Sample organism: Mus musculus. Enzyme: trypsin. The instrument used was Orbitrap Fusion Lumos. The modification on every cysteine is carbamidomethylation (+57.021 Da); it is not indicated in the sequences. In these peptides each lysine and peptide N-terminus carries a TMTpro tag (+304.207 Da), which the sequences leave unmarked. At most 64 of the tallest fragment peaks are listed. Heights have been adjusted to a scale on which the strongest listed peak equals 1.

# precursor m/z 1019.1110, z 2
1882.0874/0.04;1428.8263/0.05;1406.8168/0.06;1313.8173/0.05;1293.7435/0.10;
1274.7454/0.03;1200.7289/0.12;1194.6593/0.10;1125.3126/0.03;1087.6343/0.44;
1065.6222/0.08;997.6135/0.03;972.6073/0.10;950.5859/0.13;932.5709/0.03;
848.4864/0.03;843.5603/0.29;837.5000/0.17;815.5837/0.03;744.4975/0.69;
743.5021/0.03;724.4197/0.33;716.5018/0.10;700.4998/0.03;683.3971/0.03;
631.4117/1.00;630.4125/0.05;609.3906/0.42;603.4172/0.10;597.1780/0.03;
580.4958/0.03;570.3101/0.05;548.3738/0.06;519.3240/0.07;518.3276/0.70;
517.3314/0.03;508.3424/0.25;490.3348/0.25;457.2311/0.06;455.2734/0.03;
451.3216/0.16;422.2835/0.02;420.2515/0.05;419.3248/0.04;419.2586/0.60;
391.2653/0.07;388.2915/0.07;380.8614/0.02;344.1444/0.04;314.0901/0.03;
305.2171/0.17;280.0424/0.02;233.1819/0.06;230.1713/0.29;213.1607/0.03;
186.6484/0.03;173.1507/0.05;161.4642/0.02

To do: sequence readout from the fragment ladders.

Taking the precursor at m/z 1019.1110 with its charge of 2+, we get a neutral mass of 2036.207 Da.

y-ion series, C-terminus onward, starting at 19.018 (water plus a proton):
y1 451.3216: +432.3038 = K(+304.21)
y2 508.3424: +57.0208 = G
y3 609.3906: +101.0482 = T
y4 724.4197: +115.0291 = D
y5 837.5000: +113.0803 = L/I
y6 950.5859: +113.0859 = L/I
y7 1065.6222: +115.0363 = D
y8 1194.6593: +129.0371 = E
y10 1406.8168: +212.1575 = a gap, perhaps L/I + V
What is left from the last y ion to MH+: 630.40 = a gap, left open

b ladder, read from the N-terminal end, beginning with a proton (1.007):
b1 419.2586: +418.2513 = N with the terminal +304.21
b2 518.3276: +99.0690 = V
b3 631.4117: +113.0841 = L/I
b4 744.4975: +113.0858 = L/I
b5 843.5603: +99.0628 = V
b6 972.6073: +129.0470 = E
b7 1087.6343: +115.0270 = D
b8 1200.7289: +113.0946 = L/I
b9 1313.8173: +113.0884 = L/I
b10 1428.8263: +115.0090 = D
Last b ion to whole peptide (MH+, less water): 590.38 = a gap, left open

Peptide match NVLIVEDIIDTGK; calc. mass 2036.201 Da. The steps do not tell L from I, so the letters chosen there are not shown by the ladders.

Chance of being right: 99%
Matched peaks: int. VL (213.1607), tag ion (305.2171), int. VED (344.1444), a1 (391.2653), b1 (419.2586), y1 (451.3216), int. IVED (457.2311), a2 (490.3348), y2 (508.3424), b2 (518.3276), a3 (603.4172), y3 (609.3906), b3 (631.4117), a4 (716.5018), y4 (724.4197), b4 (744.4975), y5 (837.5000), b5 (843.5603), y6-H2O (932.5709), y6 (950.5859), b6 (972.6073), y7 (1065.6222), b7 (1087.6343), y8 (1194.6593), b8 (1200.7289), b9 (1313.8173), y10 (1406.8168), b10 (1428.8263)